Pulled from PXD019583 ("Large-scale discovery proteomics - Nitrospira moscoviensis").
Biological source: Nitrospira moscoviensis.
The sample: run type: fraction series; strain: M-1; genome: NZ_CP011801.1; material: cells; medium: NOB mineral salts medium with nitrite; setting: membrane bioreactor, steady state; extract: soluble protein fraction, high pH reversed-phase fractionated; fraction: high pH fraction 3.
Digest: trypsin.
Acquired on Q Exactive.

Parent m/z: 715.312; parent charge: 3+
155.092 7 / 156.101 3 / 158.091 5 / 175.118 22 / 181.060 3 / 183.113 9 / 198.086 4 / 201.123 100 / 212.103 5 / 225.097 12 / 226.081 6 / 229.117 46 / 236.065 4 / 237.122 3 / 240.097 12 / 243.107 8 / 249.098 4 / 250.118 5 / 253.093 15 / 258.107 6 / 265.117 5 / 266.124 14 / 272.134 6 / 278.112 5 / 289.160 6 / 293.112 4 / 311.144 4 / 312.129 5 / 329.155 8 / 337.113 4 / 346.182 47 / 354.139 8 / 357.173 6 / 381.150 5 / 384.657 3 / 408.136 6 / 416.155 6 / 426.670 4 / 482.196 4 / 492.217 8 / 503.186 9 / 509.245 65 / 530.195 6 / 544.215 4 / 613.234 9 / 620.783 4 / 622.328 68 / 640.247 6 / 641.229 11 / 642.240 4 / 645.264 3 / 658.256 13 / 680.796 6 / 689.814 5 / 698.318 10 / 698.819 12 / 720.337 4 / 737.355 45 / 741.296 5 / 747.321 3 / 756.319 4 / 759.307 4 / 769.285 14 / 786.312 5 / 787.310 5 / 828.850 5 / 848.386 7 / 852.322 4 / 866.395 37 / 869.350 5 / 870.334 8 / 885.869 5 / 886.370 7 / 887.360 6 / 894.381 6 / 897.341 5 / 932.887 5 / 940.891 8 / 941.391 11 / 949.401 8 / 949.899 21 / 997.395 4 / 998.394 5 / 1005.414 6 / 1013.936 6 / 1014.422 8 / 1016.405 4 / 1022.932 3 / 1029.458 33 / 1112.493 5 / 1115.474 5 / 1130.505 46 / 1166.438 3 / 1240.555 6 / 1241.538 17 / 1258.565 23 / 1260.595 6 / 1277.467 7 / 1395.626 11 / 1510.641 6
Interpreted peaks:
* 175.118 = y1
* 289.160 = y2
* 346.182 = y3
* 509.245 = y4
* 622.328 = y5
* 737.355 = y6
* 866.395 = y7
* 1029.458 = y8
* 1130.505 = y9
* 1258.565 = y10
* 1395.626 = y11
* 698.318 = y11++
* 1510.641 = y12
* 894.381 = y14++
* 1022.932 = y16++
* 229.117 = b2
* 357.173 = b3
* 886.370 = b7
* 1014.422 = b8
* 1115.474 = b9
* 158.091 = y1-NH3
* 272.134 = y2-NH3
* 329.155 = y3-NH3
* 492.217 = y4-NH3
* 848.386 = y7-H2O
* 1112.493 = y9-H2O
* 1240.555 = y10-H2O
* 1241.538 = y10-NH3
* 620.783 = y10-H2O++
* 747.321 = y12-NH3++
* 828.850 = y13-NH3++
* 885.869 = y14-NH3++
* 949.401 = y15-H2O++
* 949.899 = y15-NH3++
* 997.395 = b8-NH3
* 201.123 = a2
* 225.097 = internal-DH-CO
* 237.122 = internal-TY-CO
* 240.097 = internal-EQ-H2O
* 243.107 = internal-QN
* 250.118 = internal-NY-CO
* 253.093 = internal-DH
* 258.107 = internal-EQ
* 265.117 = internal-TY
* 266.124 = internal-HQ
* 278.112 = internal-NY
* 293.112 = internal-YE
* 381.150 = internal-DHQ
* 408.136 = internal-YED
* 416.155 = internal-YDH
* 482.196 = internal-DHQT
* 530.195 = internal-NYDH
* 544.215 = internal-YDHQ
* 698.819 = y11++ iso1
Proposed peptide: VEQNYDHQTYEDLYGNR - confident
Modifications: none
Explained intensity: 76%
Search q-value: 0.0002
Observed mass: 2142.914 Da
Order taken from the database: N4-Y5